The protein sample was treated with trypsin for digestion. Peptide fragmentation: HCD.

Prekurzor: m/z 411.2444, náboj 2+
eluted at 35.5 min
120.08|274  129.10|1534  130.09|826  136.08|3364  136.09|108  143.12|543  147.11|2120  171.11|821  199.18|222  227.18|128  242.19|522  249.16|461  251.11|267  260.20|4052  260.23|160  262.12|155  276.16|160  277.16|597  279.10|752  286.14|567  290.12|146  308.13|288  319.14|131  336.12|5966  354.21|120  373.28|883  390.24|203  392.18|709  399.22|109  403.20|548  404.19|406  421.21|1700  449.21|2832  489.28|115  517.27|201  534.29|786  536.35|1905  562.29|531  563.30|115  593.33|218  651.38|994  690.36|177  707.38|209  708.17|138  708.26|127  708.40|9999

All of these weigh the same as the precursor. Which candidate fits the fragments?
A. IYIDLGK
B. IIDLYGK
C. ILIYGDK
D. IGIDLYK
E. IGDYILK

The answer is IGDYILK, option E. b and y ions that find a matching peak: 4 for A, 3 for B, 3 for C, 5 for D and 10 for E.

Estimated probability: 99%
Identified fragments:
129.10 y1-18
130.09 y1-17
136.08 immonium Y
143.12 a2
147.11 y1
171.11 b2
199.18 int. IL-28
227.18 int. IL
242.19 y2-18
249.16 int. YI-28
251.11 int. DY-28
260.20 y2
277.16 int. YI
279.10 int. DY
286.14 b3
336.12 int. GDY
373.28 y3
390.24 int. YIL
392.18 int. DYI
421.21 a4
449.21 b4
534.29 a5
536.35 y4
562.29 b5
651.38 y5
708.40 y6